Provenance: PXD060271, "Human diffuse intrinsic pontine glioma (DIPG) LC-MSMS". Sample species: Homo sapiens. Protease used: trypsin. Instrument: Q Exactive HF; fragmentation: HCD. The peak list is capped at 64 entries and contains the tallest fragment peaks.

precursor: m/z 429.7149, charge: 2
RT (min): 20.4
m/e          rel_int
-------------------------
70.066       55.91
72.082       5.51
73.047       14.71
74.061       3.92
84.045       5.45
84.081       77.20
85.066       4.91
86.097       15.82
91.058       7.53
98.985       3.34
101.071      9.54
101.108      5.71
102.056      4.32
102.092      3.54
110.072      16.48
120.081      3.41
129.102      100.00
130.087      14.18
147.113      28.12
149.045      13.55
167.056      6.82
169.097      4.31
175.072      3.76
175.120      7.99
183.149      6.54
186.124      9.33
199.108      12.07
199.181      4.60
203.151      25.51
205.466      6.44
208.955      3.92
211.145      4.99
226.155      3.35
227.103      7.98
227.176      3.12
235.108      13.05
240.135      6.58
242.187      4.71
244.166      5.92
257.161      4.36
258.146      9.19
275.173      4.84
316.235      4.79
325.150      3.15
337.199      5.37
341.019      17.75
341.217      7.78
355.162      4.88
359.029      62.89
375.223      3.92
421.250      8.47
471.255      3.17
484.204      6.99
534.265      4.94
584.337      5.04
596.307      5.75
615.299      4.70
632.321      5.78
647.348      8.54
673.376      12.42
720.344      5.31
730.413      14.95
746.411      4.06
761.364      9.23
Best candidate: PEQEVEK
Estimated probability: 0.95
Not ruled out: none in contention
Modifications: none
Chemical formula: C36H59N9O15
Calculated monoisotopic mass: 857.4131 Da
Precursor error: +2.5 ppm
Share of listed intensity explained: 49%
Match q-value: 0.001
From protein: Serrate RNA effector molecule homolog (SRRT, Q9BXP5)
Location: 693-699
Taxon: Homo sapiens
Measured neutral mass: 857.415 Da
Peak labels: 70.066 -> immonium P, 72.082 -> immonium V, 84.045 -> immonium E-H2O, 84.081 -> immonium K-NH3, 101.071 -> immonium Q, 101.108 -> immonium K, 102.056 -> immonium E, 129.102 -> y1-H2O, 130.087 -> y1-NH3, 147.113 -> y1, 199.108 -> a2, 227.103 -> b2, 258.146 -> y2-H2O, 355.162 -> b3, 375.223 -> y3, 484.204 -> b4, 615.299 -> y5-NH3, 632.321 -> y5, 761.364 -> y6